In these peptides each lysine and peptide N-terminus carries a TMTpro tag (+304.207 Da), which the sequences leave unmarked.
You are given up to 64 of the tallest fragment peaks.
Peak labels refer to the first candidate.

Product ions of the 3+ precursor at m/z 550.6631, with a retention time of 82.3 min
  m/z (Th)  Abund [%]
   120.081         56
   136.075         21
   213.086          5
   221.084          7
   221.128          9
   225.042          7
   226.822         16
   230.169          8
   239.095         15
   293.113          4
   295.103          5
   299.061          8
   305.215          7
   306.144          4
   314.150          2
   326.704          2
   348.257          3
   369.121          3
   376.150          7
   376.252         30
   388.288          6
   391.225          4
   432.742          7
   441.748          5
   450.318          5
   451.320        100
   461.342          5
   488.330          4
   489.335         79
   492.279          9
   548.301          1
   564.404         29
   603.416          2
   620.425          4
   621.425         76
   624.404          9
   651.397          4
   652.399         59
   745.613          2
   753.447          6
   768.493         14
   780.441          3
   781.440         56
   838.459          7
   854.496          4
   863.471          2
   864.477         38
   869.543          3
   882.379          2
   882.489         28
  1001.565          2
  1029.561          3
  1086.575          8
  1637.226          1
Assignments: 451.320 [y1]; 489.335 [b2]; 621.425 [y3]; 652.399 [b3]; 120.081 [imm F]; 781.440 [b4]; 864.477 [b5-18]; 376.252 [b1]; 564.404 [y2]; 882.489 [b5]; 136.075 [imm Y]; 768.493 [y4]; 624.404 [a3]; 1086.575 [b7]; 305.215 [tag ion]; 753.447 [a4]; 461.342 [a2]; 306.144 [internal-TFG]; 854.496 [a5]; 293.113 [internal-YE]; 348.257 [a1]; 869.543 [y5]; 1029.561 [b6]; 603.416 [y3-18]; 1001.565 [a6]
Proposed sequence: ALYETFGLK, very high
Theoretical neutral mass: 1648.9685 Da
Mass error: -0.6 ppm
Matched intensity: 80%
Bond coverage: 8 of 8
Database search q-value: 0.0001
Protein's organism: Bdellovibrio bacteriovorus
Observed mass: 1648.967 Da
Stretches of unproven order: none

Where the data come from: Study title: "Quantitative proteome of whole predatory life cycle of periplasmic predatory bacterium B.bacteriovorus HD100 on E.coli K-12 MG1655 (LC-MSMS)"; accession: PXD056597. Organism of origin: Bdellovibrio bacteriovorus HD100. The sample: strain: HD100 and K-12 MG1655; material: cell pellet; genotype: wild type; medium: Ca/HEPES buffer. The protease used was trypsin. MS/MS acquired on Orbitrap Fusion Lumos.